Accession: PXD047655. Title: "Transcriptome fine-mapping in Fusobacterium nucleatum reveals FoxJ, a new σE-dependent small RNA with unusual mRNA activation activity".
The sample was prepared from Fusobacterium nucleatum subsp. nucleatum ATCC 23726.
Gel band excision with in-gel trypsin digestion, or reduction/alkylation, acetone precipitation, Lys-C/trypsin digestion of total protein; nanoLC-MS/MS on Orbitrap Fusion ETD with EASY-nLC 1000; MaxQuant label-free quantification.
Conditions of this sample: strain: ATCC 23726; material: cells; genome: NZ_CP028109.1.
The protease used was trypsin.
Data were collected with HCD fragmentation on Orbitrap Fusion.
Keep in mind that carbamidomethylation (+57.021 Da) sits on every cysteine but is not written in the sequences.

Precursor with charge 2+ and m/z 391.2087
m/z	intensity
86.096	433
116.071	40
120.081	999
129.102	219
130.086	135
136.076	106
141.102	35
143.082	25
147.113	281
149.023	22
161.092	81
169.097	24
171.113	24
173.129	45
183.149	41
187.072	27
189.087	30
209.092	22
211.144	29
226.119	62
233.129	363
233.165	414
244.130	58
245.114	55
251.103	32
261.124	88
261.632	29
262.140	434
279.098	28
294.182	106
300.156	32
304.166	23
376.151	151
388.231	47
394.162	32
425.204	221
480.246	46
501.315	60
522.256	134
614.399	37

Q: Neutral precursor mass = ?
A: Using (m/z − 1.00728) × 2, the mass is 780.403 Da.

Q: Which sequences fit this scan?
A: TSLGEFK (confident)

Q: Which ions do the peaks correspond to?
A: 86.096 immonium L/I | 120.081 immonium F | 129.102 y(1)-H2O | 130.086 y(1)-NH3 | 147.113 y(1) | 161.092 a(2) | 171.113 internal-LG | 187.072 internal-GE | 189.087 b(2) | 294.182 y(2) | 300.156 internal-LGE | 480.246 y(4)